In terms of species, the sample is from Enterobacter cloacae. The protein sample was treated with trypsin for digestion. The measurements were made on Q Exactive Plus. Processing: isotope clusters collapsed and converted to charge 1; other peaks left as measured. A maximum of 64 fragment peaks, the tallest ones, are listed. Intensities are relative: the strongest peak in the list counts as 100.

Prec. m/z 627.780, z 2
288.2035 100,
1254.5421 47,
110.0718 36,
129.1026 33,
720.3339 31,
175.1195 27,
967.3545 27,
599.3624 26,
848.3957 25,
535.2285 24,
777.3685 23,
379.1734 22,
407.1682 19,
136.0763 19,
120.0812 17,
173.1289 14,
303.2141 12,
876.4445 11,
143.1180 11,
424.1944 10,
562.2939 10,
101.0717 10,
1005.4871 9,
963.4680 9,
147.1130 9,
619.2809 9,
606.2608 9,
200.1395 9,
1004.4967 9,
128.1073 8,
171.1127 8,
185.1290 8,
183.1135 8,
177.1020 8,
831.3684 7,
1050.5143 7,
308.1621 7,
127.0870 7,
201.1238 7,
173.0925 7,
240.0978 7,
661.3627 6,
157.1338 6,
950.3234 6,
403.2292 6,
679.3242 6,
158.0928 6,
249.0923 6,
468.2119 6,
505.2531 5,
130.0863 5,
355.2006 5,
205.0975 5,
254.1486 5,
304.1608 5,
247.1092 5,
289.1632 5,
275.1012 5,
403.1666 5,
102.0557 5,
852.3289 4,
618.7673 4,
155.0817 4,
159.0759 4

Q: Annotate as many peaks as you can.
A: 175.1195 [y1 +R], 288.2035 [y2 +I], 403.2292 [y3 +D], 720.3339 [y6 +AMD], 848.3957 [y7 +Q], 407.1682 [b4], 535.2285 [b5 +Q], 606.2608 [b6 +A], 852.3289 [b8 +MD], 967.3545 [b9 +D], 158.0928 [y1-NH3], 831.3684 [y7-NH3], 950.3234 [b9-NH3], 379.1734 [a4], 618.7673 [prec-H2O 2+], 159.0759 [GT internal], 424.1944 [GTHQ internal], 101.0717 [Q immonium], 110.0718 [H immonium]

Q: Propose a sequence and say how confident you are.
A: (-17.03)-QGTHQAMDDIR
How sure: near certain

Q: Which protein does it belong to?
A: Oligoribonuclease (orn, A0AAW6NKM5), residues 155 to 165.

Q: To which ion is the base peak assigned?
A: The ion y2 accounts for m/z 288.2035: the last 2 residues (IR), charge 1+.

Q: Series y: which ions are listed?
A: y1, y2, y3, y6 and y7.